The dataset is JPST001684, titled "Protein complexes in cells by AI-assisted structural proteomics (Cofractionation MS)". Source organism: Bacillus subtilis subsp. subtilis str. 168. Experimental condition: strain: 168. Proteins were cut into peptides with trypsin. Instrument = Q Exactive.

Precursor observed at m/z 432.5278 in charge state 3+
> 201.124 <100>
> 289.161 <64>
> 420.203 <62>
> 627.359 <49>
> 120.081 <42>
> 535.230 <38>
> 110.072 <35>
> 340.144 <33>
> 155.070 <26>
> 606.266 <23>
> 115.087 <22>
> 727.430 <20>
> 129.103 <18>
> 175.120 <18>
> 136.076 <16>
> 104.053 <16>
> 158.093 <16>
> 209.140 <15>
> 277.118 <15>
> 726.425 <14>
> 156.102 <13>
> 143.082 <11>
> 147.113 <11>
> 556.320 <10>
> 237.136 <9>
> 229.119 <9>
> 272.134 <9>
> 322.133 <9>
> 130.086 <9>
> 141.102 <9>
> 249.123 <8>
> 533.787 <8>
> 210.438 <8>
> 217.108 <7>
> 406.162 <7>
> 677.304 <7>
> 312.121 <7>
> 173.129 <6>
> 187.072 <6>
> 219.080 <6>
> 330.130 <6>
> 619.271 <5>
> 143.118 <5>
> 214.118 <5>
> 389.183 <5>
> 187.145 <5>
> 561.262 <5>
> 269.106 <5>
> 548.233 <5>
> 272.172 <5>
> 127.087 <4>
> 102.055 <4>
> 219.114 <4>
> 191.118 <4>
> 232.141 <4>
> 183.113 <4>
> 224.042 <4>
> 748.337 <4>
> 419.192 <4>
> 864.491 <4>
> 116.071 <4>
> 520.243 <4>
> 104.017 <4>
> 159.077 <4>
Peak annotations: y3 = 289.161, y4 = 420.203, imm(F) = 120.081, y5 = 535.230, y6 = 606.266, a2 = 115.087, y1 = 175.120, imm(M) = 104.053, y1-NH3 = 158.093, b2 = 143.082, int(FEE) = 406.162, y7 = 677.304, int(EEA-H2O) = 312.121, int(EEA) = 330.130, b6 = 619.271, int(AAA) = 214.118, b5 = 548.233, imm(E) = 102.055, y2 = 232.141, y8 = 748.337, b4 = 419.192, a5 = 520.243
Best candidate: AAFEEAAADMGGR (0.99)
Molecular formula: C53H82N16O20S; Mass error: +0.3 ppm; Bonds covered: 10 of 12; Species: Bacillus subtilis; Precursor neutral mass: 1294.562 Da; Order not shown by the fragments: F3-E4